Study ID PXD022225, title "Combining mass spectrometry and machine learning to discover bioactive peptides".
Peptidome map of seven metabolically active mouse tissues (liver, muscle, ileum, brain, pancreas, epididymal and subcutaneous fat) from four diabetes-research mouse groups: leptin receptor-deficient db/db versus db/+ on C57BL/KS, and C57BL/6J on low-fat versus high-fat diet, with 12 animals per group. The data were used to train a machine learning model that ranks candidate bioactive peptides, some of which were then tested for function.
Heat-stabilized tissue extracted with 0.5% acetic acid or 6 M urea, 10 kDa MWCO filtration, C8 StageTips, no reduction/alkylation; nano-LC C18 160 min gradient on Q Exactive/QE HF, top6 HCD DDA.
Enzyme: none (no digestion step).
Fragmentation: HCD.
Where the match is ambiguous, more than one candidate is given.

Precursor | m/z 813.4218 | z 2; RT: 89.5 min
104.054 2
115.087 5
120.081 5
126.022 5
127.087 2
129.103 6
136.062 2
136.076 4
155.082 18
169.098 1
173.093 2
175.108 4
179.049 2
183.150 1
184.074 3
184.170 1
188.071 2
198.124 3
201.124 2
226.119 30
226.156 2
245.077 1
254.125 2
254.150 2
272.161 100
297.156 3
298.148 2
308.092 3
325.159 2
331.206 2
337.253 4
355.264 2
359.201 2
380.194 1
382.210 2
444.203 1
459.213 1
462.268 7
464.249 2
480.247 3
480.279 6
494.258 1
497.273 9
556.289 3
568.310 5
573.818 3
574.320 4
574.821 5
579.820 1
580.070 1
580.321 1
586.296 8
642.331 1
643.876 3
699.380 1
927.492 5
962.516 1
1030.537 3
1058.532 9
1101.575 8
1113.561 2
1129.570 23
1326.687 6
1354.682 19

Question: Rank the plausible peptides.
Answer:
1) RNLSDIDLMAPQPGV	high, 99%

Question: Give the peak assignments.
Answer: 104.054 is immonium M, 127.087 is PG-CO internal, 155.082 is PG internal, 169.098 is AP internal, 175.108 is y2, 198.124 is PQ-CO internal, 201.124 is LS internal, 226.119 is PQ internal, 254.125 is b2-NH3, 254.150 is y3-H2O, 272.161 is y3, 297.156 is APQ internal, 380.194 is PQPG internal, 382.210 is y4-H2O, 464.249 is b8(2+), 480.247 is y5-NH3, 497.273 is y5, 556.289 is b10-H2O(2+), 568.310 is y6, 586.296 is b5, 699.380 is b6, 927.492 is b8, 1030.537 is a9, 1058.532 is b9, 1101.575 is a10, 1129.570 is b10, 1326.687 is a12, 1354.682 is b12